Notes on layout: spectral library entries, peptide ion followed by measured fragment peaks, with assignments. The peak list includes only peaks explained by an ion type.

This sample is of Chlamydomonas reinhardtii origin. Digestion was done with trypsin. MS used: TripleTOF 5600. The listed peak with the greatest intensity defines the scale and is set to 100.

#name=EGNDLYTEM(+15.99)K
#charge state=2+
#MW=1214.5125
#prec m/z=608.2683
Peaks
129.10   9 = y1-H2O+
136.07   18 = imm. Y
147.11   18 = y1+
169.06   9 = b2-H2O+
187.07   9 = b2+
283.10   36 = b3-H2O+
294.15   91 = y2+
398.13   100 = b4-H2O+
405.19   36 = y3-H2O+
460.24   18 = y4-CH4SO+
511.21   18 = b5-H2O+
524.24   91 = y4+
623.30   55 = y5-CH4SO+
669.28   18 = y5-H2O+
687.30   73 = y5+
800.38   36 = y6+
Certainty: high, 99%